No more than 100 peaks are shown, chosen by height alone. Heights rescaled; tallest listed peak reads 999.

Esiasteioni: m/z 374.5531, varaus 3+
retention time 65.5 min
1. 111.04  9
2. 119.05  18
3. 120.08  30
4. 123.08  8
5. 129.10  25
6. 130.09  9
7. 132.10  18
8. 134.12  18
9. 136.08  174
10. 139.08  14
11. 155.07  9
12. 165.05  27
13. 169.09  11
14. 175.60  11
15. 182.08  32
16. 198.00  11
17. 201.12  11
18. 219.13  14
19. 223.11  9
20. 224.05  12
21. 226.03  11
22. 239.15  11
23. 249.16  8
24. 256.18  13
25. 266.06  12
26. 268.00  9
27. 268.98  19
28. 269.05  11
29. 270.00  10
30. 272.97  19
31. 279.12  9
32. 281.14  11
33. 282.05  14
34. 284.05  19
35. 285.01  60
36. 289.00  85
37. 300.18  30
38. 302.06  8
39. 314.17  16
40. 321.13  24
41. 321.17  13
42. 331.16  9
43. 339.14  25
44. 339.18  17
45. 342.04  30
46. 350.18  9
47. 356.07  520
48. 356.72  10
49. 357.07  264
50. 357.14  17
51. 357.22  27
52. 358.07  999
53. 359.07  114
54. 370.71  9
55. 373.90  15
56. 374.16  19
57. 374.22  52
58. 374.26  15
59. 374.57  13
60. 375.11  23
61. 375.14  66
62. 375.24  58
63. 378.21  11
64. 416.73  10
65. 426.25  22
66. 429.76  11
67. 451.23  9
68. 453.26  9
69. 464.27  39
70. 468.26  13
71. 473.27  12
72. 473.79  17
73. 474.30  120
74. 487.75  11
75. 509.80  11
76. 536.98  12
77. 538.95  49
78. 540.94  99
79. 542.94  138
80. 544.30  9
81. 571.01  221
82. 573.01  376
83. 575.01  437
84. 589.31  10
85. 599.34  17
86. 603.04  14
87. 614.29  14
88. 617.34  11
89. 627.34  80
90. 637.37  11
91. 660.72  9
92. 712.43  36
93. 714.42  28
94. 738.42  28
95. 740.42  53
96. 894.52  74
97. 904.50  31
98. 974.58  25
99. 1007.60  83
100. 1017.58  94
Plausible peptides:
#1 NLRTYVRSL (prob. 90%)
Modifications: none | Chemical formula: C49H84N16O14 | Monoisotopic mass: 1120.6353 Da | Precursor mass error: +1.9 ppm | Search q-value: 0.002 | Protein: BH3-interacting domain death agonist (BID, P55957) | Location: 181-189 | Observed mass: 1120.637 Da
Peaks accounted for:
  132.10 y1
  219.13 y2
  474.30 y4
  637.37 y5
  738.42 y6
  894.52 y7
  1007.60 y8
  201.12 y2-H2O
  468.26 b4-NH3
  136.08 Y immonium

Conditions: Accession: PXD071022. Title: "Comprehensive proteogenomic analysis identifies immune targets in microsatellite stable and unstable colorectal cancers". The origin of the sample is Homo sapiens. Conditions of this sample: material: primary tumor tissue (colon); clinical group: colorectal adenocarcinoma; extract: HLA class I peptides (W6/32 immunoprecipitation). These are peptides measured without any protease digest. Instrument = Orbitrap Ascend.